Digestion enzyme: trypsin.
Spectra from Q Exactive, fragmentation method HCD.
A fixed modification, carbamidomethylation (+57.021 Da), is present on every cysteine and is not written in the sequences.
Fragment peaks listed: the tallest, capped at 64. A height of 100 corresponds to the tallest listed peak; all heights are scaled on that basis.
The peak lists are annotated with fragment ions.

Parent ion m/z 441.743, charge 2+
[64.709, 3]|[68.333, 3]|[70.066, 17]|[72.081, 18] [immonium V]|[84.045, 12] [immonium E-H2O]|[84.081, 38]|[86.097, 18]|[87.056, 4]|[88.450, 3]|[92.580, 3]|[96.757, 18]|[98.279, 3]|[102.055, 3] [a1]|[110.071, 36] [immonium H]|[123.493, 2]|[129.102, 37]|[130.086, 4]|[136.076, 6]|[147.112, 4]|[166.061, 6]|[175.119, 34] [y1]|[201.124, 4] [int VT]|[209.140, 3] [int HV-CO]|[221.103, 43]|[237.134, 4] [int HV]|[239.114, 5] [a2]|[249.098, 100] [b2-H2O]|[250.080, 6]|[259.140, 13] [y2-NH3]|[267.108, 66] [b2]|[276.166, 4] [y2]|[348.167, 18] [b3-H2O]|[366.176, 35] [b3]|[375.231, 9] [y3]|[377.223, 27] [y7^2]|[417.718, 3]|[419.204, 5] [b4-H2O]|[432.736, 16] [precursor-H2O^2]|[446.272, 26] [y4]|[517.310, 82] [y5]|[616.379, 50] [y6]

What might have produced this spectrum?
EHVAAVTR [0.99]

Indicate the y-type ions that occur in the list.
y1, y2, y3, y4, y5, y6 and y7.

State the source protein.
Vacuolar proton pump subunit B (TRIADDRAFT_32492, B3SAY3, Trichoplax adhaerens), residues 9 to 16.

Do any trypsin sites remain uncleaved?
None were missed.